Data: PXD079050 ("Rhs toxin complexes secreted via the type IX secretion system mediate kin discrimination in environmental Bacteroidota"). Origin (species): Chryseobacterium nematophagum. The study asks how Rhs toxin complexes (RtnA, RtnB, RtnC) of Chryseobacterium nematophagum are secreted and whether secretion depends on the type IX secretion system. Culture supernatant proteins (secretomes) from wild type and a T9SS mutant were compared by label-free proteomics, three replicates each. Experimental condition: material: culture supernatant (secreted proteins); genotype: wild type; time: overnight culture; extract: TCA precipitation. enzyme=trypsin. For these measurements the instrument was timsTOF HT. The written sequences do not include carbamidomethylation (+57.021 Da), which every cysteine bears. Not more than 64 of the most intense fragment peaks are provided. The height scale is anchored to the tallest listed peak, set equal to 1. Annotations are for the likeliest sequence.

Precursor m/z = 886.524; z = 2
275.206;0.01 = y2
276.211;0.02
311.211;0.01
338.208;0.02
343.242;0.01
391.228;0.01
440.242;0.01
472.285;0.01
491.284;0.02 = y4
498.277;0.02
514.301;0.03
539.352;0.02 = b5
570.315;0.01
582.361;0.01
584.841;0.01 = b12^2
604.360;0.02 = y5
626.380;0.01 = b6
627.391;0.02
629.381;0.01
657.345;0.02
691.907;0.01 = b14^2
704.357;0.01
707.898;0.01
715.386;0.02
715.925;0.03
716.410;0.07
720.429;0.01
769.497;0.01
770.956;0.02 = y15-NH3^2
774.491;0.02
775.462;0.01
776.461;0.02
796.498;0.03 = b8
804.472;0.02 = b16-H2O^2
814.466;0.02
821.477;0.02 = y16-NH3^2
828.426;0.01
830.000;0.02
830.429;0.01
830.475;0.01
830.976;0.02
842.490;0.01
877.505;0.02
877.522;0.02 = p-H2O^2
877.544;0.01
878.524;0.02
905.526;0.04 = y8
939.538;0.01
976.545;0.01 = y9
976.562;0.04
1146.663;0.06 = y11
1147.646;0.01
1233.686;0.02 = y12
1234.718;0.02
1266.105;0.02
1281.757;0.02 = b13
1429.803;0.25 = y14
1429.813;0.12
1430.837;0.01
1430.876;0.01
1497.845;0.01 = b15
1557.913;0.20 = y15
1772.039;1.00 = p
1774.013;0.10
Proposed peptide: ITKPVSGIAMGLITDKK
Confidence in the match: 99%
PTMs: none | Calculated monoisotopic mass: 1771.0277 Da | Matched intensity: 66% | Bond coverage: 10 of 16 | From protein: Polyribonucleotide nucleotidyltransferase (pnp, A0A3M7TIS5) | Protein positions: 463-479 | Taxon: Chryseobacterium nematophagum | Residues whose order the peaks leave open: I1-T2, P4-V5, G7-I8, M10-L12